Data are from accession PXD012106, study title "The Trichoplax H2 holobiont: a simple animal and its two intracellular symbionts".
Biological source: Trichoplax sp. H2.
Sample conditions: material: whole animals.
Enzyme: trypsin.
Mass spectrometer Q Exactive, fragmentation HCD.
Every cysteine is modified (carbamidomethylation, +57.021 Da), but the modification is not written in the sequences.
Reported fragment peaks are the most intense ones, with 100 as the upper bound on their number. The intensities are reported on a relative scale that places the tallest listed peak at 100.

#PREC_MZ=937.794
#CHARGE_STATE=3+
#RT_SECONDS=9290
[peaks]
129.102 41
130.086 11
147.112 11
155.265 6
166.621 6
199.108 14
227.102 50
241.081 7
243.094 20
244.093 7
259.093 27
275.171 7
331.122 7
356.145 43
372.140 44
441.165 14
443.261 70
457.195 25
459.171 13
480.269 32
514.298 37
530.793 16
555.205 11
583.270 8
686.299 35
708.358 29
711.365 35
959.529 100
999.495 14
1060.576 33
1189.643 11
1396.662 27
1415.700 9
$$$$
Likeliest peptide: (ac)-AEESNIKPLNEEPEETPGYKAPAQK (prob. 99%)
Modified residues: acetylation on the N-terminus | Molecular formula: C122H191N31O45 | Bond coverage: 12 of 24 | Neutral mass: 2810.360 Da | Order taken from the database: A1-E2, N5-I6, P8-E12, P13-E15, P17-K20, P22-A23
Annotated peaks: y9 959.529 | y4 443.261 | int. EP 227.102 | b3 372.140 | int. EEP 356.145 | y1-H2O 129.102 | y5 514.298 | b6 686.299 | y10 1060.576 | y9^2 480.269 | y13^2 708.358 | int. EE 259.093 | b12 1396.662 | int. PEET 457.195 | b2 243.094 | y10^2 530.793 | b4-H2O 441.165 | y18^2 999.495 | int. TP 199.108 | b4 459.171 | y1 147.112 | b5-H2O 555.205 | y1-NH3 130.086 | int. PLNEE 583.270 | int. ESN 331.122 | y2 275.171 | int. EE-H2O 241.081 | int. NE 244.093